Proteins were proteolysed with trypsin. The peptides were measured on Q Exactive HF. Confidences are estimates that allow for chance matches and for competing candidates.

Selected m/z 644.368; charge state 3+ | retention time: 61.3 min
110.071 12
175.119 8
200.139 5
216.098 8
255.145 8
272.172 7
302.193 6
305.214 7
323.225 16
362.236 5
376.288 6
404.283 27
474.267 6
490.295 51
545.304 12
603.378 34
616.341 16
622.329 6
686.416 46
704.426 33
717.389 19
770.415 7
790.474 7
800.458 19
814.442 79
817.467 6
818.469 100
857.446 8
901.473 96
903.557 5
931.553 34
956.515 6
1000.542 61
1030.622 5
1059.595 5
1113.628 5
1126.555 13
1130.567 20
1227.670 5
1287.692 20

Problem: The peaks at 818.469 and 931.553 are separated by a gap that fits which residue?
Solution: Subtraction gives 113.084, which matches the residue mass of leucine or isoleucine (L/I) (113.084).

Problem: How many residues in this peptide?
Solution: The peptide has 16 residues.

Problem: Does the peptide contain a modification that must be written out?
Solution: Yes. What should be reported: a TMTpro tag on the N-terminus.

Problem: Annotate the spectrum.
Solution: 175.119 = y1, 216.098 = TN internal, 255.145 = y2-NH3, 272.172 = y2, 305.214 = whole tag, 362.236 = b1, 474.267 = y4, 490.295 = b2, 545.304 = y5, 603.378 = b3, 616.341 = y6, 686.416 = b4-H2O, 704.426 = b4, 717.389 = y7, 790.474 = a5, 800.458 = b5-H2O, 814.442 = y8, 818.469 = b5, 901.473 = y9, 903.557 = a6, 931.553 = b6, 1000.542 = y10, 1030.622 = b7, 1113.628 = y11, 1227.670 = y12

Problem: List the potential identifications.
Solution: (tmtpro)-GQLTNIVSPTAATTPR
Probability correct: 99%

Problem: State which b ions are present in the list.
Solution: b1, b2, b3, b4, b5, b6 and b7.

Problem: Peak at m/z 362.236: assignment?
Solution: The peak at m/z 362.236 is assigned to b1, which represents the first residue (G), charge 1+.